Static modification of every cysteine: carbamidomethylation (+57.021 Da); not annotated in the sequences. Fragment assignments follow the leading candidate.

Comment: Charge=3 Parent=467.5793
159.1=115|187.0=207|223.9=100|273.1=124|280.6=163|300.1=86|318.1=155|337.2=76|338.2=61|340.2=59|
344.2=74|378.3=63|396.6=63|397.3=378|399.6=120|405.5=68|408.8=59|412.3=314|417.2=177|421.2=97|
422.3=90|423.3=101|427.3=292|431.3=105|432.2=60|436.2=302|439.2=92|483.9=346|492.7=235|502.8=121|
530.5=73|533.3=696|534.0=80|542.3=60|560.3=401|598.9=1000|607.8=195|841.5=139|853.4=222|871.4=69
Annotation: {"a2": 159.1, "b2": 187.0, "y5^2": 280.6, "b3-H2O": 300.1, "b3": 318.1, "y6^2": 337.2, "y3": 340.2, "y4": 397.3, "b8-H2O^2": 412.3, "b4": 417.2, "b8^2": 421.2, "y8-H2O^2": 427.3, "y8^2": 436.2, "y9-H2O^2": 483.9, "y9^2": 492.7, "b9^2": 502.8, "y10-H2O^2": 533.3, "y5": 560.3, "y11-H2O^2": 598.9, "y11^2": 607.8, "b8": 841.5, "y8": 871.4}
Likeliest peptide: DAMVIPTLYGALH, high, 99%
Modified residues: none
Molecular formula: C64H101N15O18S
Calculated mass: 1399.7170 Da
Error: -0.6 ppm
Bond coverage: 8 of 12
Source protein: C-22 sterol desaturase ERG5 (erg5, O13820)

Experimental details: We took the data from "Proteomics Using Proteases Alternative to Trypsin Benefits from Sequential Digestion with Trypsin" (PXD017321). The origin of the sample is Schizosaccharomyces pombe OY26. Conditions of this sample: strain: oy26; material: whole cell lysate; extract: in-gel digest with AspN. Proteolysis was carried out with Asp-N. MS/MS on LTQ Orbitrap Elite, fragmentation by CID. Fragment tolerance: 0.5 m/z.